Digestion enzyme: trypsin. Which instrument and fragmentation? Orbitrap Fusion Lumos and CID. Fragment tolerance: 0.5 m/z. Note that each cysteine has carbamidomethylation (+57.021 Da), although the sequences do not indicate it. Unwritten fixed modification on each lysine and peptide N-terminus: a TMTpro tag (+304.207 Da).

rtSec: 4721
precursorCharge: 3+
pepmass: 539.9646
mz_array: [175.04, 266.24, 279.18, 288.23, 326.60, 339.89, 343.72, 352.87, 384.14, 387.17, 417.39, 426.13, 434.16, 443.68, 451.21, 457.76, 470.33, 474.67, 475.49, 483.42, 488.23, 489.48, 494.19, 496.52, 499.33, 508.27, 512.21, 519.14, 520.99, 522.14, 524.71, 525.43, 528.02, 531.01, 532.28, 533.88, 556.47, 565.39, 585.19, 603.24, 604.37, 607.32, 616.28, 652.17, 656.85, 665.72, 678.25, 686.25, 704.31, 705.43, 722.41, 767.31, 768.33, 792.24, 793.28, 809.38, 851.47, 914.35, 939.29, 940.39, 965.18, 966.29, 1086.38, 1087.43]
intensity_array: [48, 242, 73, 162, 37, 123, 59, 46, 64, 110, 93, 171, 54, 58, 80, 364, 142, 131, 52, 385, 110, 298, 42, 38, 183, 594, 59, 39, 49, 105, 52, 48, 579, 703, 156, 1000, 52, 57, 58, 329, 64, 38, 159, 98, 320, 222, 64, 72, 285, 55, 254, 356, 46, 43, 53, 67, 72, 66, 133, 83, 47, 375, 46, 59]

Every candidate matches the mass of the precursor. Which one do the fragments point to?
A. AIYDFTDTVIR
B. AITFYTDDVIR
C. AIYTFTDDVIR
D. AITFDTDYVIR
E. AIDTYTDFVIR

A fits best.

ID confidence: very strong, 99%
Peak annotations: 175.04 y1, 288.23 y2, 387.17 y3, 488.23 y4, 603.24 y5, 704.31 y6, 851.47 y7, 426.13 y7(2+), 966.29 y8, 483.42 y8(2+), 565.39 y9(2+), 652.17 b3, 767.31 b4, 914.35 b5, 457.76 b5(2+), 508.27 b6(2+), 616.28 b8(2+), 665.72 b9(2+), 722.41 b10(2+), 417.39 y7-H2O(2+), 474.67 y8-H2O(2+), 499.33 b6-H2O(2+), 607.32 b8-H2O(2+), 656.85 b9-H2O(2+), 533.88 precursor-H2O(3+), 604.37 y5 iso1, 705.43 y6 iso1, 768.33 b4 iso1